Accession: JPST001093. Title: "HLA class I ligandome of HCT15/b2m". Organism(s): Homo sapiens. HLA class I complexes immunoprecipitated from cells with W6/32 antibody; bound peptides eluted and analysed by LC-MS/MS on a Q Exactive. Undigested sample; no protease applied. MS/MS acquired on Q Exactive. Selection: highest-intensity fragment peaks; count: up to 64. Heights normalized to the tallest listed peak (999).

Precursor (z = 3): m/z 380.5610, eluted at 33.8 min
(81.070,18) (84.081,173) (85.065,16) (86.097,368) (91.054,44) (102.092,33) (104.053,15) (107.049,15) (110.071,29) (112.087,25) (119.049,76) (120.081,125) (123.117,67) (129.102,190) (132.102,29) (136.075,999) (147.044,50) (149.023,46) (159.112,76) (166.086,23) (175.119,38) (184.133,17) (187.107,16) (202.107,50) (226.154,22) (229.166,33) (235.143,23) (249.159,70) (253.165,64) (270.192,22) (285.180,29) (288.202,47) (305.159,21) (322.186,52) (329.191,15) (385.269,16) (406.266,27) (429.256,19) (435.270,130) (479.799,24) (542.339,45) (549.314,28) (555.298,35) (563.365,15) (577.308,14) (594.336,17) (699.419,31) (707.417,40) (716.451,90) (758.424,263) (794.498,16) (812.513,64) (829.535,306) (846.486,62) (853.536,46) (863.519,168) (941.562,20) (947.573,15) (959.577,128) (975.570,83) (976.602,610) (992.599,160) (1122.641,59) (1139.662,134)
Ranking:
* YIRGSKIRF, probability 99%
Formula: C53H86N16O12; Monoisotopic mass: 1138.6611 Da; Share of listed intensity explained: 58%; Backbone bonds with an ion: 7 of 8; Protein match: Small nuclear ribonucleoprotein Sm D3 (SNRPD3, P62318); Protein positions: 62-70; Protein's organism: Homo sapiens; Measured neutral mass: 1138.661 Da; Order taken from the database: G4-S5
Fragment annotation: y1 166.086; y2 322.186; y3 435.270; y4 563.365; y6 707.417; y7 863.519; y8 976.602; b5 577.308; y2-NH3 305.159; y7-NH3 846.486; y8-NH3 959.577; y8-H2O++ 479.799; a2 249.159; a5 549.314; p 1139.662; internal IR 270.192; internal RGSK 429.256; Imm-K-NH3 84.081; Imm-L/I 86.097; Imm-R-NH3 112.087; Imm-F 120.081; Imm-Y 136.075